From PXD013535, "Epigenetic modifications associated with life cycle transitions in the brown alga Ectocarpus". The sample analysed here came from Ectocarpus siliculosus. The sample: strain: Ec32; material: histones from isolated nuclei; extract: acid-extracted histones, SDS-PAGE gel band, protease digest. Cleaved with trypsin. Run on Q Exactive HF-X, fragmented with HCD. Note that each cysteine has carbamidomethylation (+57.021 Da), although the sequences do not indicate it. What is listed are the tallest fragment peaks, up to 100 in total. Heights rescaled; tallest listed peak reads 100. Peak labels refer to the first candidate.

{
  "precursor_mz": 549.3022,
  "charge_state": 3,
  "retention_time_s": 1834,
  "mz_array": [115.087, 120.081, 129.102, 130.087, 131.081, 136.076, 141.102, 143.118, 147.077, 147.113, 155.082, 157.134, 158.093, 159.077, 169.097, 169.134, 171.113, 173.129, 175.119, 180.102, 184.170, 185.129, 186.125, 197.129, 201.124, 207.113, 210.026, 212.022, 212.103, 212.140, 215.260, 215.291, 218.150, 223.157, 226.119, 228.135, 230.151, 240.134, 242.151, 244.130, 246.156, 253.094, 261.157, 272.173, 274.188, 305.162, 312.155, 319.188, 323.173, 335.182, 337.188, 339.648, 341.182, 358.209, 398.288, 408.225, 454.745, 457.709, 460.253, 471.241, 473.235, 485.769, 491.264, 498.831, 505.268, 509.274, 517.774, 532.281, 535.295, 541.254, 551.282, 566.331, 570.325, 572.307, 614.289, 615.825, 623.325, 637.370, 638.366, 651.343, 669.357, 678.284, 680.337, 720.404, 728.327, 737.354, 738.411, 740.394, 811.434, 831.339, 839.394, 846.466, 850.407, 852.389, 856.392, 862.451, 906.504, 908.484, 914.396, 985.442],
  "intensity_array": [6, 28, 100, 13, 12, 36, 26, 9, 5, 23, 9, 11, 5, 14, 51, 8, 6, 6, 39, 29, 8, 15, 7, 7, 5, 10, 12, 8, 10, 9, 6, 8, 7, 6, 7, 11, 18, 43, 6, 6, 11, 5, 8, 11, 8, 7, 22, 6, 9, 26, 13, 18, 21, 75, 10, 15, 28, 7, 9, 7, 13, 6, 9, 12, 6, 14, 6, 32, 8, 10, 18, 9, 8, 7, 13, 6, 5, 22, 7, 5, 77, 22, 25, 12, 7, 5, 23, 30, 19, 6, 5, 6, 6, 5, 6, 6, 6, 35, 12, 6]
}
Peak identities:
147.11 → y1 +K
261.16 → y2 +N
131.08 → y2²⁺
358.21 → y3 +P
473.24 → y4 +D
572.31 → y5 +V
669.36 → y6 +P
335.18 → y6²⁺
740.39 → y7 +A
811.43 → y8 +A
908.48 → y9 +P
454.75 → y9²⁺
505.27 → y10²⁺ +T
230.15 → b2 +TK
566.33 → b6
637.37 → b7 +A
319.19 → b7²⁺
738.41 → b8 +T
906.50 → b10 +PA
129.10 → y1-H2O
130.09 → y1-NH3
244.13 → y2-NH3
341.18 → y3-NH3
651.34 → y6-H2O
532.28 → y11-NH3²⁺
615.83 → y13-H2O²⁺
212.14 → b2-H2O
720.40 → b8-H2O
240.13 → int APA
312.16 → int PVD
337.19 → int PAPA
408.23 → int PAPAA
509.27 → int PAPAAT
551.28 → int PAAPVD
Best hit: TKPAPAATPAAPVDPNK
Match probability: 99%
Modifications: none
Monoisotopic mass: 1644.8835 Da
Error: +0.8 ppm
Matched intensity: 52%
Bonds covered: 12 of 16
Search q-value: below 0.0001
Protein match: aspartate--tRNA ligase (ASPRS, D7FT77)
Location: 65-81
Neutral mass: 1644.885 Da